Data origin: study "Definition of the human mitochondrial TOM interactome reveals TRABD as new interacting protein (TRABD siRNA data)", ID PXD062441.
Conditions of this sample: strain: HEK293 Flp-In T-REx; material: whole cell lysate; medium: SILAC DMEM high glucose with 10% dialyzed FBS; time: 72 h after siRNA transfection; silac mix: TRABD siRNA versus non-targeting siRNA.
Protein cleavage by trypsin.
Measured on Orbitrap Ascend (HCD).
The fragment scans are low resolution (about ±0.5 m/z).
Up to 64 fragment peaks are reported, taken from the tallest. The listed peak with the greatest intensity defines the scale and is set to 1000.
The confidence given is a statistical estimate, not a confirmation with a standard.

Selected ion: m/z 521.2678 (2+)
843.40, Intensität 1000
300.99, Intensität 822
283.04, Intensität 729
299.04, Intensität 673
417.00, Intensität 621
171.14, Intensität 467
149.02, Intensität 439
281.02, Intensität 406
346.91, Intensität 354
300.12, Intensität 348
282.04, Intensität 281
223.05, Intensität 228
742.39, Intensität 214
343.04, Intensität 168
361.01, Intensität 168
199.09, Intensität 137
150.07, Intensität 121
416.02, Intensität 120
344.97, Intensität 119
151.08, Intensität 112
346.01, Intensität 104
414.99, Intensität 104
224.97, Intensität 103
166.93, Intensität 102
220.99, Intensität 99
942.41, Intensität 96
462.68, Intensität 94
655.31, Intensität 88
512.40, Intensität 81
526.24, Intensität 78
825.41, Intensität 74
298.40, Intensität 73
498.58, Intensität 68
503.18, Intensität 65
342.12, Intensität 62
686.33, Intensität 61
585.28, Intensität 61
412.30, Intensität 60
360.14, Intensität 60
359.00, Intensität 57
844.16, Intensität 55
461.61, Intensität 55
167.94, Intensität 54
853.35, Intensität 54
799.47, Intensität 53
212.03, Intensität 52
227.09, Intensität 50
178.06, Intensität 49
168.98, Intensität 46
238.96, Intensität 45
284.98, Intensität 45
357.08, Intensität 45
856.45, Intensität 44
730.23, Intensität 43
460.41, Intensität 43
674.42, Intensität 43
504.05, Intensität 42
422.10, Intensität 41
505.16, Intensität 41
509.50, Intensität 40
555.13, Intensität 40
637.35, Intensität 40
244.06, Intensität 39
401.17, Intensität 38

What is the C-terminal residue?
The residue is lysine (K).

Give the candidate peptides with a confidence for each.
{"VVTSENEAGK(+8)": "99%"}

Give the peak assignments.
{"a_2": 171.14, "b_2": 199.09, "y_2": 212.03, "y_3": 283.04, "y_4": 412.30, "y_9-18^2": 462.68, "precursor-18^2": 512.40, "y_5": 526.24, "y_6-18": 637.35, "y_6": 655.31, "y_7": 742.39, "y_8-18": 825.41, "y_8": 843.40, "y_9": 942.41}

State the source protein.
Nuclear autoantigenic sperm protein (NASP, P49321), residues 318 to 327.

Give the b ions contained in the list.
b2.

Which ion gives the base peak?
The peak at m/z 843.40 is y_8: the last 8 residues (TSENEAGK), charge 1+.